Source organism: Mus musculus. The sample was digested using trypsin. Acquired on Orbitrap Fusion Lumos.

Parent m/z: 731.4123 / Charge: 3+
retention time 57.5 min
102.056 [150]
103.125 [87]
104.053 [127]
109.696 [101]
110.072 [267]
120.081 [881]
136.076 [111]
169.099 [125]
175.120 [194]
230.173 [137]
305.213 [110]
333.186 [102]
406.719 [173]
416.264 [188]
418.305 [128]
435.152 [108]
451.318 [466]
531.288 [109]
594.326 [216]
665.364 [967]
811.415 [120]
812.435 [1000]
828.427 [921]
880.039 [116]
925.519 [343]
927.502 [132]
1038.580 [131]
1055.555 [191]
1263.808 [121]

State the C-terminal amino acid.
Arginine, R.

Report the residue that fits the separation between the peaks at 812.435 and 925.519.
Delta = 113.084; match: leucine or isoleucine (L/I) (residue mass 113.084).

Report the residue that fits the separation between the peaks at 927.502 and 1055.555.
The spacing comes out at 128.053. That corresponds to glutamine (Q), residue mass 128.059.

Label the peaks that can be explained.
* 175.120 = y1 +R
* 416.264 = y3 +QI
* 531.288 = y4 +D
* 828.427 = y7 +PAE
* 927.502 = y8 +V
* 1055.555 = y9 +Q
* 594.326 = b3 +(+304.21)-SMA
* 665.364 = b4 +A
* 812.435 = b5 +F
* 925.519 = b6 +L
* 169.099 = PA internal
* 102.056 = Imm-E
* 104.053 = Imm-M
* 120.081 = Imm-F

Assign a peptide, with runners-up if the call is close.
(+304.21)-SMAAFLLVQVPAEDQIR [firm, 99%]

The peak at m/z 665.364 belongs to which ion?
m/z 665.364 is assigned as b4, that is, the first 4 residues (SMAA), charge 1+.